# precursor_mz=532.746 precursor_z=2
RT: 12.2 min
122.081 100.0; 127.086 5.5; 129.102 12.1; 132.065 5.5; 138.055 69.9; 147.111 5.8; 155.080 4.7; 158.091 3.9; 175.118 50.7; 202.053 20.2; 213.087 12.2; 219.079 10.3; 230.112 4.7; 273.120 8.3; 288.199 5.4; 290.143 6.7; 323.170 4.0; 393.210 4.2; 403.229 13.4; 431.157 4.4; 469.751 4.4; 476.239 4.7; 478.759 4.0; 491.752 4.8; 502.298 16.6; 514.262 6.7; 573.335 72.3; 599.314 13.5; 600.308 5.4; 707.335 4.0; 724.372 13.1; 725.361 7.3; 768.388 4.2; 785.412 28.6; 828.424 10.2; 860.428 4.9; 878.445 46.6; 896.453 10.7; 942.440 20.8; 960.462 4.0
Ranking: {"SGDESIETAR": "possible, 60%"}
Observed mass: 1063.477 Da
Explained peaks: 175.118 [y1]; 476.239 [y4]; 158.091 [y1-17]

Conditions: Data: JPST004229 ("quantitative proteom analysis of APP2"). This one is from Arabidopsis thaliana. The study examines how Rubisco large subunit (RbcL) in Arabidopsis is processed at its N-terminus by chloroplast aminopeptidases (MetAP1C, AMPP2) and the acetyltransferase GNAT7. It asks how disrupting this pathway affects Rubisco assembly, stimulation and stability. This dataset is a quantitative proteome analysis related to AMPP2. The protease here was trypsin. Peptides were fragmented with HCD and the spectra were recorded on Orbitrap Exploris 480.